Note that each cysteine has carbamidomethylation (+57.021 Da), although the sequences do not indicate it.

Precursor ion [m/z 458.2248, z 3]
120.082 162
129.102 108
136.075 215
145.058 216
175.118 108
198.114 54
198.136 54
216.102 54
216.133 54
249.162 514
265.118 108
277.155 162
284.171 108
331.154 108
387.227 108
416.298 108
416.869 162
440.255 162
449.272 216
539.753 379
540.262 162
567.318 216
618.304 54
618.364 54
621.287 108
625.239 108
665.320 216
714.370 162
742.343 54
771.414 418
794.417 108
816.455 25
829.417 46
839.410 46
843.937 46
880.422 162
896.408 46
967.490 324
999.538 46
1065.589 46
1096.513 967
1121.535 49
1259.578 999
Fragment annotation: 175.12 = y1 +R | 665.32 = y5 | 1096.51 = y9 | 1259.58 = y10 +Y | 277.16 = b2 +LY | 539.75 = y9-H2O++ | 621.29 = y10-H2O++ | 249.16 = a2 | 216.13 = internal-SK | 136.08 = Y immonium
Interpretation: LYESSKDIMMR
Confidence: high, 95%
Molecular formula: C58H97N15O19S2
Calculated mass: 1371.6527 Da
Bonds covered: 4 of 10
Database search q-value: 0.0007
Order taken from the database: E3-K6, D7-M10

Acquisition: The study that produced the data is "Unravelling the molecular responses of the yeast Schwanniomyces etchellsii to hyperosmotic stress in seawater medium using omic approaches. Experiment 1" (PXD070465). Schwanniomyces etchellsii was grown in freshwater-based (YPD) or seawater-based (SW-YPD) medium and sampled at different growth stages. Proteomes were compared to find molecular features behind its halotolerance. Enzyme used for proteolysis: trypsin. Measurements were performed with TripleTOF 6600+ as the instrument.